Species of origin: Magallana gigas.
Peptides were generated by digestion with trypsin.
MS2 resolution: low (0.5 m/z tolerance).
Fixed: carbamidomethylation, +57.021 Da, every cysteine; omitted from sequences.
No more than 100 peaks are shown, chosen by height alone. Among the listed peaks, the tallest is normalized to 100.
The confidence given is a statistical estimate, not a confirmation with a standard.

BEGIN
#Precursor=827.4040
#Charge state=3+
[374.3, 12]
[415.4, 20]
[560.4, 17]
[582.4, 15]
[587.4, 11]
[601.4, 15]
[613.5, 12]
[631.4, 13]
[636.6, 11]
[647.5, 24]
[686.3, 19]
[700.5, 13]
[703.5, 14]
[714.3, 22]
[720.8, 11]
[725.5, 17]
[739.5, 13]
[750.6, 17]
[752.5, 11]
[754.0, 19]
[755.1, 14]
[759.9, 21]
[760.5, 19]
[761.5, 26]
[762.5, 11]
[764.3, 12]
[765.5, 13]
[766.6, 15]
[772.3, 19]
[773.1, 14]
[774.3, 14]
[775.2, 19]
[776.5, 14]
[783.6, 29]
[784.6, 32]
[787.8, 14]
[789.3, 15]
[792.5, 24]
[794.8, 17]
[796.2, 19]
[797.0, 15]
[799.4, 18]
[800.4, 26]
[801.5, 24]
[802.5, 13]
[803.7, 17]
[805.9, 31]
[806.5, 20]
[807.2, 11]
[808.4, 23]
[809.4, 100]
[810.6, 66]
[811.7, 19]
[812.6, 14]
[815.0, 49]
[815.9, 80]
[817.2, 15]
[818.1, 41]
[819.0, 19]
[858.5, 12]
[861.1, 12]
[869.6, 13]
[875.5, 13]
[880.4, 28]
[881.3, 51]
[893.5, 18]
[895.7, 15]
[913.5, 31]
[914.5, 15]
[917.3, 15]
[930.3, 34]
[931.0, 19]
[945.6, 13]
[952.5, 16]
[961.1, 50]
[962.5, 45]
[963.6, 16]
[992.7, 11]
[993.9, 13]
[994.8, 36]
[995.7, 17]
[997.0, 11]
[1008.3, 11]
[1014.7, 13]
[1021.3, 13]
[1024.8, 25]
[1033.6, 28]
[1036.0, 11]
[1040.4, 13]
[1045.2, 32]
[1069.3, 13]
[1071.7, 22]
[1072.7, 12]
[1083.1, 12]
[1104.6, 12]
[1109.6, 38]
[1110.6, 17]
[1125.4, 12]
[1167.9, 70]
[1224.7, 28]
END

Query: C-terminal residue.
Lysine, written K.

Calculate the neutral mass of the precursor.
Multiplying (m/z − 1.00728) by 3 gives a neutral mass of 2479.190 Da.

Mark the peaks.
- y4, 374.3
- y5 +W, 560.4
- y6 +S, 647.5
- y7 +N, 761.5
- y8 +N, 875.5
- y9 +S, 962.5
- y10 +M[Oxidation], 1109.6
- y14^2, 784.6
- y19^2, 1033.6
- b7, 725.5
- b9 +TS, 913.5
- b12 +PVD, 1224.7
- b18^2, 961.1
- b22^2, 1167.9
- y8-NH3, 858.5
- b19-H2O^2, 1045.2
- y12^2 or b13^2, 686.3
- y7 M+1, 762.5
- b9 M+1, 914.5
- y9 M+1, 963.6
- y10 M+1, 1110.6

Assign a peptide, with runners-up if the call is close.
  FPAVPNVTSPVDFM[Oxidation]SNNSWGGIK | almost certain, 99%

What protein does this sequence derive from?
Dynein beta chain, ciliary (CGI_10005381, K1PAG1), residues 3756 to 3778 (other genes whose proteins hold it: 1).

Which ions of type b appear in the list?
b7, b9, b12, b18 and b22.